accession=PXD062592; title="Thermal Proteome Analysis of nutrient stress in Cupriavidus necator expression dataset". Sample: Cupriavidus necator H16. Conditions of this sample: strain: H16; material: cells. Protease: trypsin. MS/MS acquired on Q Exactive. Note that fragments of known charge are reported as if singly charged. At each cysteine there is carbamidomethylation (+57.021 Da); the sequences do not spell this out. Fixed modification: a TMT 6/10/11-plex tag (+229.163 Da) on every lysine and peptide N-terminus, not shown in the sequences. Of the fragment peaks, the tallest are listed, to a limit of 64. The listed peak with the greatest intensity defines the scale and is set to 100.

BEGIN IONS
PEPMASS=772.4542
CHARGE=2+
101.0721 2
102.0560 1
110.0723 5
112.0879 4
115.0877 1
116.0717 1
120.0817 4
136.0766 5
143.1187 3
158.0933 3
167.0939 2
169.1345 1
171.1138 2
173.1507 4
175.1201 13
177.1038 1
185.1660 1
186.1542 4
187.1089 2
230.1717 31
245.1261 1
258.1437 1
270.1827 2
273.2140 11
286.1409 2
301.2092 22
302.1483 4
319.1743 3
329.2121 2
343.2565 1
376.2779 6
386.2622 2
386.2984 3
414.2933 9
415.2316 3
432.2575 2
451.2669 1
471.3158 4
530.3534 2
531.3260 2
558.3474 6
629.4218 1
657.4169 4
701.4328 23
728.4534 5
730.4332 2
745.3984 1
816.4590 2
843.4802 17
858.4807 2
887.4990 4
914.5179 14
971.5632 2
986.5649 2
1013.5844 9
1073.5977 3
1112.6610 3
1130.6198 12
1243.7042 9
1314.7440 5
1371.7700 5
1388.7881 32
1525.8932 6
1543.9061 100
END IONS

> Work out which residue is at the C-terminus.
Arginine, written R.

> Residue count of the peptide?
Number of residues: 14.

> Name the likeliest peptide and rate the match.
AIGSVADAVVIGSR
How sure: very strong, 99%

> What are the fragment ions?
175.1201,y1+
319.1743,y3+
432.2575,y4+
531.3260,y5+
701.4328,y7+
816.4590,y8+
887.4990,y9+
986.5649,y10+
1073.5977,y11+
1130.6198,y12+
1243.7042,y13+
301.2092,b1+
414.2933,b2+
471.3158,b3+
558.3474,b4+
657.4169,b5+
728.4534,b6+
843.4802,b7+
914.5179,b8+
1013.5844,b9+
1112.6610,b10+
158.0933,y1-NH3+
245.1261,y2-NH3+
302.1483,y3-NH3+
415.2316,y4-NH3+
273.2140,a1+
386.2984,a2+
530.3534,a4+
629.4218,a5+
1543.9061,precursor+
143.1187,int IG-CO
171.1138,int IG
187.1089,int SV
258.1437,int IGS
270.1827,int AVV
286.1409,int VAD
112.0879,immonium R-NH3
230.1717,intact tag